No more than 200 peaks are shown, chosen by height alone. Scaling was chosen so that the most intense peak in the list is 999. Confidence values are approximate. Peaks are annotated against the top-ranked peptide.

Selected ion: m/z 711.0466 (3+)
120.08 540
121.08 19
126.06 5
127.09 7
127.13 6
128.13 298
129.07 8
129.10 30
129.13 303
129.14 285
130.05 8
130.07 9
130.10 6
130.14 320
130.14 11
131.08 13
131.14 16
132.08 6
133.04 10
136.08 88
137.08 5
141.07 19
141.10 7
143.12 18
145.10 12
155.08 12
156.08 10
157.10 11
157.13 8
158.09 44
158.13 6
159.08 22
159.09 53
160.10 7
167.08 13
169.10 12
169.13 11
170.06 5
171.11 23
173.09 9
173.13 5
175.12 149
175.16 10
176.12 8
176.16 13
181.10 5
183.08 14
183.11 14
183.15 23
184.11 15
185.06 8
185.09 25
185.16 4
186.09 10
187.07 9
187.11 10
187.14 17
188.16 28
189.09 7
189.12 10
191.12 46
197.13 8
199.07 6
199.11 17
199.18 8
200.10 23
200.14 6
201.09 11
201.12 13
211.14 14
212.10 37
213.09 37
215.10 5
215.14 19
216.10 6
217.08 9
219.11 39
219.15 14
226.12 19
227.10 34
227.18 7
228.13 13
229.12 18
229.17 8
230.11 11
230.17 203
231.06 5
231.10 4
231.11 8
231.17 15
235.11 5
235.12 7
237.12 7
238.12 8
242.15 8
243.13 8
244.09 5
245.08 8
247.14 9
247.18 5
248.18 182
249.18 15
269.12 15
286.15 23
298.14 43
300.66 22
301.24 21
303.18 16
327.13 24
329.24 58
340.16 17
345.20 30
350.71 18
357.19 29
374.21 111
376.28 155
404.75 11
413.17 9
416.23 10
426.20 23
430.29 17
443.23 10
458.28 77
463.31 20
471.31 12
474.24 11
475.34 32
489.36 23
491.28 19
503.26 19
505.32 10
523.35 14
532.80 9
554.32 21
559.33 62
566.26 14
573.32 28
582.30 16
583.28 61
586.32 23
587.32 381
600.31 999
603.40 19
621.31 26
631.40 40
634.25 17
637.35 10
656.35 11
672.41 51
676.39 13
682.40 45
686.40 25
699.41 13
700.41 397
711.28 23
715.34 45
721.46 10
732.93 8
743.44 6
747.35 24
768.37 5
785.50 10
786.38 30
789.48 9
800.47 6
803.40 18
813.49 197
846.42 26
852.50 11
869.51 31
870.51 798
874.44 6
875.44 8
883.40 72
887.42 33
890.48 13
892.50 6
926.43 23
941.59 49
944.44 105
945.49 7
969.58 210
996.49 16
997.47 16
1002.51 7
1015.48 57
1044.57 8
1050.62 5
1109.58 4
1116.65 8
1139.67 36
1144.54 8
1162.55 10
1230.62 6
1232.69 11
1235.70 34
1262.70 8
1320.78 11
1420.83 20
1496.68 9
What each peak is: none
Interpretation: no peptide assigned
Neutral mass: 2130.118 Da

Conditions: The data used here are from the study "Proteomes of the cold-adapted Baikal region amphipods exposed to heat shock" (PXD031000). Digestion was done with trypsin. Source instrument: Q Exactive. Where isotope peaks gave a fragment's charge, it was converted to its singly charged m/z.